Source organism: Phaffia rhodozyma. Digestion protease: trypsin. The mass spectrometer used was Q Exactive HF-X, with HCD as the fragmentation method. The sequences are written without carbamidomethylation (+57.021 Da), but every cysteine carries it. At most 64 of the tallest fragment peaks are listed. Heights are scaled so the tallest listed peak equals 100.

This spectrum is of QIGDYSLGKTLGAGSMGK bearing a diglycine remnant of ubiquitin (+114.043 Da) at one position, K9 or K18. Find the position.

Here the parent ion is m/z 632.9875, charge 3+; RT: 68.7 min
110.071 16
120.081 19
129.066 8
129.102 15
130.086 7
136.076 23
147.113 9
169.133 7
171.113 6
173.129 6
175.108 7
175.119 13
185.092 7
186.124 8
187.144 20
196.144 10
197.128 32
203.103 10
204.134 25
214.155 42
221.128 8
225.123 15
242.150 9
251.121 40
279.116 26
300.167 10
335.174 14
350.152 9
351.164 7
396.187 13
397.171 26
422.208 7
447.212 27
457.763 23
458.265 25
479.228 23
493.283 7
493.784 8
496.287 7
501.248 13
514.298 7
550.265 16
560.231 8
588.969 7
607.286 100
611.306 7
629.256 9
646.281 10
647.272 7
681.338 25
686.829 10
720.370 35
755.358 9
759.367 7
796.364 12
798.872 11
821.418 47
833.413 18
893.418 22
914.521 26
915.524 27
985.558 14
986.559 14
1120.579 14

Take y7 at 607.286, y8 at 720.370 and y9 at 821.418: this evidence fits K9 and not K18. The position is K9, as in QIGDYSLGK(+114.04)TLGAGSMGK.

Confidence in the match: confident
Peak identities: 147.113 (y1); 204.134 (y2); 335.174 (y3); 422.208 (y4); 479.228 (y5); 550.265 (y6); 607.286 (y7); 720.370 (y8); 821.418 (y9); 1120.579 (y11); 242.150 (b2); 129.102 (y1-H2O); 130.086 (y1-NH3); 186.124 (y2-H2O); 225.123 (b2-NH3); 396.187 (b4-H2O); 397.171 (b4-NH3); 560.231 (b5-NH3); 646.281 (b6-H2O); 647.272 (b6-NH3); 759.367 (b7-H2O); 214.155 (a2); 129.066 (internal-GA); 171.113 (internal-IG); 300.167 (internal-GK(+114.04)); 514.298 (internal-LGK(+114.04)T); 136.076 (immonium Y)